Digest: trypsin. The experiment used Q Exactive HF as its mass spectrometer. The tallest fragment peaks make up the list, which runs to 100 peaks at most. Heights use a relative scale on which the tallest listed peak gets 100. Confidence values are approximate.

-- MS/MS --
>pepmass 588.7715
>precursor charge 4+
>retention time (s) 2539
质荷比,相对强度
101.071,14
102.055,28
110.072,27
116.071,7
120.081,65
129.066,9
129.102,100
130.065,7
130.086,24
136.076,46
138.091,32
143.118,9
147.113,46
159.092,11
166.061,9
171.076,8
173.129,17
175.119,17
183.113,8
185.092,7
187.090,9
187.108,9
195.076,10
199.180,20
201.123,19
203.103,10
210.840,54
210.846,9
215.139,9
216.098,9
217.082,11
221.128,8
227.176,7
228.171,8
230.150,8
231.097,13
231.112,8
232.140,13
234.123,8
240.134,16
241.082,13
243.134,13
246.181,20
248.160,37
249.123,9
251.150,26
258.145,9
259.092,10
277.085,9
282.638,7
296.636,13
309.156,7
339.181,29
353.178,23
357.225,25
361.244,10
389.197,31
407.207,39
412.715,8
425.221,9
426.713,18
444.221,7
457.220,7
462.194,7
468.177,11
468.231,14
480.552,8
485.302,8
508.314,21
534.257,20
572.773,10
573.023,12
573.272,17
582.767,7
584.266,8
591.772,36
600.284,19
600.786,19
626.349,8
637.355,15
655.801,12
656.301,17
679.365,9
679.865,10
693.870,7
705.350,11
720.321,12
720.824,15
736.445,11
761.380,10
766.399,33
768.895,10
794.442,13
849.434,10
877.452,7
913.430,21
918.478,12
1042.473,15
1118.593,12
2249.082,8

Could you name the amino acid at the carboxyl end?
Lysine (K)

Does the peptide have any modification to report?
Yes, report oxidation on M3 and oxidation on M13.

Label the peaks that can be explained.
- 129.102: y1-H2O
- 120.081: immonium F
- 147.113: y1
- 248.160: y2
- 591.772: b10^2+
- 766.399: y6
- 102.055: immonium E
- 110.072: immonium H
- 251.150: b2
- 130.086: y1-NH3
- 353.178: b6^2+
- 913.430: y7
- 508.314: y4
- 534.257: b9^2+
- 426.713: b7^2+
- 573.272: precursor-CH4SO^4+ M+2
- 656.301: b11^2+ M+1
- 1042.473: y8
- 637.355: y5
- 720.824: b12^2+ M+1
- 468.231: b8-H2O^2+
- 101.071: immonium Q
- 296.636: b5^2+
- 573.023: precursor-CH4SO^4+ M+1
- 655.801: b11^2+
- 720.321: b12^2+
- 705.350: b6
- 572.773: precursor-CH4SO^4+
- 361.244: y3
- 849.434: y7-CH4SO
- 425.221: y7-CH4SO^2+
- 230.150: y2-H2O
- 480.552: b12^3+
- 584.266: precursor-H2O^4+
- 582.767: b10-H2O^2+
- 116.071: y2-NH3^2+
- 457.220: y7^2+

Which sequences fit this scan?
#1 LHM[Oxidation]HGIFTNDQEM[Oxidation]EEFLTK (prob. 99%)

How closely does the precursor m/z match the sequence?
By calculation the m/z is 588.7713, which means an error of +0.3 ppm.

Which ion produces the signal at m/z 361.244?
m/z 361.244 is due to y3, that is, the last 3 residues (LTK), charge 1+.

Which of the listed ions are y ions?
y1, y2, y3, y4, y5, y6, y7 and y8.